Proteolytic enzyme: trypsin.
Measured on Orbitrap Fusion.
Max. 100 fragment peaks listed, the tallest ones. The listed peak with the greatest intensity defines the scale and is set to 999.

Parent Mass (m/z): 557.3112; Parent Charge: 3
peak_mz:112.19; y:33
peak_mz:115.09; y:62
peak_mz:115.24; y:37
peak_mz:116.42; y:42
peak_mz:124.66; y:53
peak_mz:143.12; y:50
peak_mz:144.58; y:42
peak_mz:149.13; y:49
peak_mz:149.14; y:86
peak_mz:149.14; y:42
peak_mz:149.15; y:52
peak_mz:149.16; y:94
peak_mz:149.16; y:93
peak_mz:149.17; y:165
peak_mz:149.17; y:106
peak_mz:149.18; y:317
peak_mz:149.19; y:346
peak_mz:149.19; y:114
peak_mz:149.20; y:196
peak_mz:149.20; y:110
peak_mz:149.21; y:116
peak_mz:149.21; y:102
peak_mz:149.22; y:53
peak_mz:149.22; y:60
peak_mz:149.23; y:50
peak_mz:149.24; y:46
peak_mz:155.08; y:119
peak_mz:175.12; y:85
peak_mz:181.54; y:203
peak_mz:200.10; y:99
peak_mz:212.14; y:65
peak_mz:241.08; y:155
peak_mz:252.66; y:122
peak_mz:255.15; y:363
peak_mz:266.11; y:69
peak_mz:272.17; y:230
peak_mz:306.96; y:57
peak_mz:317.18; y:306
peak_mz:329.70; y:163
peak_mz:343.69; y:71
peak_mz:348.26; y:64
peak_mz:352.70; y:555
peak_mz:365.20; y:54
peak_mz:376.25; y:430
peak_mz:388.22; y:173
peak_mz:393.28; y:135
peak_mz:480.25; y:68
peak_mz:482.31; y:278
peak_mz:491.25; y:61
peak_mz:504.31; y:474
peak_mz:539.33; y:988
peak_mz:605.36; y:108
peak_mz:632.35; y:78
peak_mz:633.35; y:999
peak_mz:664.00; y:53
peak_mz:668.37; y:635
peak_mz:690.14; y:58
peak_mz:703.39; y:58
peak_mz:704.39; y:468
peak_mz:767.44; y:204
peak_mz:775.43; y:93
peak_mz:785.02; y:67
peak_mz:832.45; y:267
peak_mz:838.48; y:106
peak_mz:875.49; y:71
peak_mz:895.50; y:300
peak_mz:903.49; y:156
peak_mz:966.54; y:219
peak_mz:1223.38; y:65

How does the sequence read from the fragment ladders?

The precursor has m/z 557.3112 and charge 3+, which gives a neutral mass of 1668.912 Da.

The y ions, taken from the C-terminus, build up from water plus a proton (19.018):
y1 175.12: +156.10 = R
y2 272.17: +97.05 = P
y4 482.31: +210.14 = possibly L/I + P
y5 539.33: +57.02 = G
y6 668.37: +129.04 = E
y7 767.44: +99.07 = V
y8 838.48: +71.04 = A
y9 895.50: +57.02 = G
y10 966.54: +71.04 = A
Difference between MH+ and the last y ion: 703.38 = a gap, left open

Stepping through the b ions from the N-terminus, beginning from a proton (1.007):
b1 376.25: +375.24 = A with the terminal +304.21
b2 504.31: +128.06 = Q
b3 633.35: +129.04 = E
b4 704.39: +71.04 = A
b5 775.43: +71.04 = A
b6 832.45: +57.02 = G
b7 903.49: +71.04 = A

These singly charged ions give only part of the sequence: (tmtpro)-AQEAAGAVEG[gap 210.14]PR.

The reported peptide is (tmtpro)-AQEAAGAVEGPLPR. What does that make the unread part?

PL accounts for the 210.14 gap (calc. 210.137).
Its calculated mass is 1668.912 Da, and the precursor gives 1668.912.

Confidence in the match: 99%
Assigned peaks: 155.08 [internal-GP]; 175.12 [y1]; 200.10 [internal-AAG]; 255.15 [y2-NH3]; 272.17 [y2]; 348.26 [a1]; 376.25 [b1]; 482.31 [y4]; 504.31 [b2]; 539.33 [y5]; 605.36 [a3]; 633.35 [b3]; 668.37 [y6]; 704.39 [b4]; 767.44 [y7]; 775.43 [b5]; 832.45 [b6]; 838.48 [y8]; 875.49 [a7]; 895.50 [y9]; 903.49 [b7]; 966.54 [y10]